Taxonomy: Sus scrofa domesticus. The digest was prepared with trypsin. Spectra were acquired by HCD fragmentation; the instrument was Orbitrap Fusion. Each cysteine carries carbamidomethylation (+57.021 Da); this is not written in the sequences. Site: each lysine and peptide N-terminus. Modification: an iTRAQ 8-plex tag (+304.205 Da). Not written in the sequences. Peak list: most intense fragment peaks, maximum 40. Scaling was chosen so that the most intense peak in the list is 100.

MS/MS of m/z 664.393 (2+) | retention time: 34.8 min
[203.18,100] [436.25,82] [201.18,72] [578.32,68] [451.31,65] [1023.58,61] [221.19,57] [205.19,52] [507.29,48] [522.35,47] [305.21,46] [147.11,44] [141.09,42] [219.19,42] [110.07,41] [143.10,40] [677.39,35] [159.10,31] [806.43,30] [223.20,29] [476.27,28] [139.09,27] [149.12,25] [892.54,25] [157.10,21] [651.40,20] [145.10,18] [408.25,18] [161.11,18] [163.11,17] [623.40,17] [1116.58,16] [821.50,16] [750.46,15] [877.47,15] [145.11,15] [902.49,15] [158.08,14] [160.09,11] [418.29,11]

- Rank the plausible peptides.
  MAAVEAK [firm]

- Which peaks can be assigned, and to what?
  451.31: y_1+, 522.35: y_2+, 651.40: y_3+, 750.46: y_4+, 821.50: y_5+, 892.54: y_6+, 436.25: b_1+, 507.29: b_2+, 578.32: b_3+, 677.39: b_4+, 806.43: b_5+, 877.47: b_6+, 408.25: a_1+

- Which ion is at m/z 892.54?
  Identity of m/z 892.54: y_6+ - the last 6 residues (AAVEAK), charge 1+.